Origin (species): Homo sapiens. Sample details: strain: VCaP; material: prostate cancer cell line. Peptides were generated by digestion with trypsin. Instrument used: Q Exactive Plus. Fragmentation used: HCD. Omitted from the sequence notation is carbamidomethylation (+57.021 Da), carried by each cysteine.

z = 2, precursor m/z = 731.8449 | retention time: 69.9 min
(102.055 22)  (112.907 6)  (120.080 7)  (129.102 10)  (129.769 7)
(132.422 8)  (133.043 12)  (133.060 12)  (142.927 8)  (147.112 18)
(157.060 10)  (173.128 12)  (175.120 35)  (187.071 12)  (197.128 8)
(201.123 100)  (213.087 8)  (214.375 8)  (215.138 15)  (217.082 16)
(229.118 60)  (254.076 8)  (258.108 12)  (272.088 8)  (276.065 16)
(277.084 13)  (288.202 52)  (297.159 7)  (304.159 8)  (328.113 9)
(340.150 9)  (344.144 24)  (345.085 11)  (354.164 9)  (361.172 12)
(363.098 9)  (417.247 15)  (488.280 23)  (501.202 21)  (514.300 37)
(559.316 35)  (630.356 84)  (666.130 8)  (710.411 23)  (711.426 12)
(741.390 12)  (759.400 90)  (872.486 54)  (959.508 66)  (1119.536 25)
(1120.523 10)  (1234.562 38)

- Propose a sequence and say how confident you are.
  DLDCSLEAAAELR, firm, 99%

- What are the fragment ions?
  y1 at 175.12, y2 at 288.20, y3 at 417.25, y4 at 488.28, y5 at 559.32, y6 at 630.36, y7 at 759.40, y8 at 872.49, y9 at 959.51, y10 at 1119.54, y11 at 1234.56, b2 at 229.12, b3 at 344.14, y7-H2O at 741.39, a2 at 201.12, internal-DC at 276.07, internal-DCS-H2O at 345.09, internal-DCS at 363.10, E immonium at 102.06, C(cam) immonium at 133.04

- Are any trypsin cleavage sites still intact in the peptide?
  No.

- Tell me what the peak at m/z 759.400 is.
  m/z: 759.400 | Ion: y7 | Description: the last 7 residues (EAAAELR), charge 1+